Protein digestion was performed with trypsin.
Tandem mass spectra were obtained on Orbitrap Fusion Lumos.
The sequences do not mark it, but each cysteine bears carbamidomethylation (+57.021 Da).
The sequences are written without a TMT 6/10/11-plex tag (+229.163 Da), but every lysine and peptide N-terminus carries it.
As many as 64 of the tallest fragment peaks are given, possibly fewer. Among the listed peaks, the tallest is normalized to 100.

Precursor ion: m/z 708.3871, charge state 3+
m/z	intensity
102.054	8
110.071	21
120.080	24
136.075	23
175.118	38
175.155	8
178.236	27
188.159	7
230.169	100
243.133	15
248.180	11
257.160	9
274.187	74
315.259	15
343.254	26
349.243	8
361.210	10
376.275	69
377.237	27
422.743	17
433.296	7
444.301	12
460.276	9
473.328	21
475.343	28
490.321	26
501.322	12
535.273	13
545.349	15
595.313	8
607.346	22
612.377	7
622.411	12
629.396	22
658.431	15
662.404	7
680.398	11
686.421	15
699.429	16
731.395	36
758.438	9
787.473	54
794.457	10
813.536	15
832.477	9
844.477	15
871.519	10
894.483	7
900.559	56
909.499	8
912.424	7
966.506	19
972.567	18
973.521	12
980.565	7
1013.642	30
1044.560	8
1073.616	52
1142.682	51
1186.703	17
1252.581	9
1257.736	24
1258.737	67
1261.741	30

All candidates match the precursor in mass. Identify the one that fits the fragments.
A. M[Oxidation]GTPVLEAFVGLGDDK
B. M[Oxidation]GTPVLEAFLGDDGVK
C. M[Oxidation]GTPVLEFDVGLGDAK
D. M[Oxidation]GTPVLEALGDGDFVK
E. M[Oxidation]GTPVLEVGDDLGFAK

Final answer: D, M[Oxidation]GTPVLEALGDGDFVK. Per candidate, the matched b and y ions number 6 for A, 7 for B, 5 for C, 10 for D and 5 for E.

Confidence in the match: very strong, 99%
Assignments:
| m/z | ion |
|---|---|
| 102.054 | imm(E) |
| 120.080 | imm(F) |
| 230.169 | tag ion |
| 376.275 | y1 |
| 475.343 | y2 |
| 535.273 | b3 |
| 622.411 | y3 |
| 731.395 | b5 |
| 794.457 | y5 |
| 844.477 | b6 |
| 966.506 | y7 |
| 973.521 | b7 |
| 980.565 | b8-CH4SO |
| 1044.560 | b8 |
Another precursor seems to contribute: LTTLELLEVR/2 at m/z 708.44, with y1 175.118, y2 274.187, b2 444.301, b3 545.349, y5 629.396, b4 658.431, y6 758.438, b5 787.473, y7 871.519, b6 900.559, y8 972.567, b7 1013.642, y9 1073.616, b8 1142.682